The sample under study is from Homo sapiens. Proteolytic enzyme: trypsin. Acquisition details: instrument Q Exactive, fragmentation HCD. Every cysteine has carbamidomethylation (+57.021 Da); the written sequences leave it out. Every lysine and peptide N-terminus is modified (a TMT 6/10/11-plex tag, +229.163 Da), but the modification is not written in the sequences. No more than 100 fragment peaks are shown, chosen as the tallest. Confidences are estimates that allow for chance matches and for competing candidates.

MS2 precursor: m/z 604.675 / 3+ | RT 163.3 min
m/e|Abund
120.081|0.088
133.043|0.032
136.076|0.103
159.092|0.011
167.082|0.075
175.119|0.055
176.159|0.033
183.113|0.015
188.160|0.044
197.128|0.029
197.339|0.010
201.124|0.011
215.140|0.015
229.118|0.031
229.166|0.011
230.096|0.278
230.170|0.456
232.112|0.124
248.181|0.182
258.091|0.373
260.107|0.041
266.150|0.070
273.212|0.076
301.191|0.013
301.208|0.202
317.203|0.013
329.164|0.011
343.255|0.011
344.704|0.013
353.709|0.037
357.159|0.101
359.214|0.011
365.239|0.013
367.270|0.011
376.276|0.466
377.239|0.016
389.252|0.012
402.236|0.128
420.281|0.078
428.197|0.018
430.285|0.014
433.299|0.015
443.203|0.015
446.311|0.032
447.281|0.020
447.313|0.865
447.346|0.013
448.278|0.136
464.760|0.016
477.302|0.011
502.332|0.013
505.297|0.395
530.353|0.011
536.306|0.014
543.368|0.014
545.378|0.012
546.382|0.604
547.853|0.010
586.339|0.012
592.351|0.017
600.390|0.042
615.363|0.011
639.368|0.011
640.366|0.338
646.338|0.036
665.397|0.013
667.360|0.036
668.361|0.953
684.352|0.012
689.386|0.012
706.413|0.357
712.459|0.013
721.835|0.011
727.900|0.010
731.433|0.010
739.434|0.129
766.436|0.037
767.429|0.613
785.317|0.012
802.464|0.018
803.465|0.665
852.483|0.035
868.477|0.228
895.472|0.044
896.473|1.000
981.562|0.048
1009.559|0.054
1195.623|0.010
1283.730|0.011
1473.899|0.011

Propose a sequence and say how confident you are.
AFGYVEIPCVAK [confident, 99%]

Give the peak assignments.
[(120.081, "imm F"), (133.043, "imm C(cam)"), (136.076, "imm Y"), (201.124, "internal-VE-CO"), (229.118, "internal-VE"), (230.096, "internal-PC-CO"), (230.170, "intact tag"), (232.112, "internal-CV-CO"), (258.091, "internal-PC"), (260.107, "internal-CV"), (273.212, "a1"), (301.208, "b1"), (353.709, "y4 2+"), (357.159, "internal-PCV"), (376.276, "y1"), (402.236, "y5 2+"), (420.281, "a2"), (428.197, "internal-PCVA"), (430.285, "y2-NH3"), (447.313, "y2"), (448.278, "b2"), (477.302, "a3"), (505.297, "b3"), (546.382, "y3"), (640.366, "a4"), (668.361, "b4"), (689.386, "y4-NH3"), (706.413, "y4"), (739.434, "a5"), (767.429, "b5"), (803.465, "y5"), (868.477, "a6"), (896.473, "b6"), (981.562, "a7"), (1009.559, "b7")]

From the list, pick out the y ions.
y1, y2, y3, y4 and y5.

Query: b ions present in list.
b1, b2, b3, b4, b5, b6 and b7.

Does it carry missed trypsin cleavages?
No site was missed.